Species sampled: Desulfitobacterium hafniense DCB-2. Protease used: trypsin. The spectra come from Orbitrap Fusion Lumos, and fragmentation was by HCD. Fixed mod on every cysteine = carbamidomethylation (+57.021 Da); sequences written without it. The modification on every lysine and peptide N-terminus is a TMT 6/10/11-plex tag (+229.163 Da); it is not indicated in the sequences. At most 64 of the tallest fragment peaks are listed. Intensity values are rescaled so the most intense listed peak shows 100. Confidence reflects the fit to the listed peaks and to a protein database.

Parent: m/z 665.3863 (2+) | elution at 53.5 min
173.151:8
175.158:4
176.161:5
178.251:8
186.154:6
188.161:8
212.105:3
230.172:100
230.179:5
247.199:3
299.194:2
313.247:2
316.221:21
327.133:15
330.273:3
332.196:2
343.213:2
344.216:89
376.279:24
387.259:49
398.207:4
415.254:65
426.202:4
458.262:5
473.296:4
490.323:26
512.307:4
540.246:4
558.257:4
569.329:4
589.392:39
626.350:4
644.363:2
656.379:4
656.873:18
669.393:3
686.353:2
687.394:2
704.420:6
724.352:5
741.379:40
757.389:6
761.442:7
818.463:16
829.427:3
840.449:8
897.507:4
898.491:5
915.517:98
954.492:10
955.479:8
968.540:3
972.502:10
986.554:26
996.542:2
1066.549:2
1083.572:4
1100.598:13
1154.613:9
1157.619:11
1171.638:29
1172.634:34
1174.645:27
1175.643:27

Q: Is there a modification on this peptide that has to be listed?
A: No, there is none to report.

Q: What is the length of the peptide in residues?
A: Number of residues: 9.

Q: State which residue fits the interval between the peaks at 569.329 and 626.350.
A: The peaks are 57.021 apart, matching glycine (G) with residue mass 57.021.

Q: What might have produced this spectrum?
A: {"NAPGGDVNK": "99%"}

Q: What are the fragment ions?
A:
mz,ion
376.279,y1
490.323,y2
589.392,y3
704.420,y4
761.442,y5
818.463,y6
915.517,y7
458.262,y7++
986.554,y8
344.216,b1
415.254,b2
512.307,b3
569.329,b4
626.350,b5
741.379,b6
840.449,b7
954.492,b8
473.296,y2-NH3
687.394,y4-NH3
897.507,y7-H2O
898.491,y7-NH3
968.540,y8-H2O
724.352,b6-NH3
316.221,a1
387.259,a2
656.379,precursor-H2O++
656.873,precursor-NH3++
212.105,internal-PGG
327.133,internal-PGGD
426.202,internal-PGGDV
540.246,internal-PGGDVN
230.172,whole tag

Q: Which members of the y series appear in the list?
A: y1, y2, y3, y4, y5, y6, y7 and y8.

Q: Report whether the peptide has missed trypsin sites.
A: None present.

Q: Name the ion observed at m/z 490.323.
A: That's y2 at m/z 490.323, in other words the last 2 residues (NK), charge 1+.

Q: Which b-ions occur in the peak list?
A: b1, b2, b3, b4, b5, b6, b7 and b8.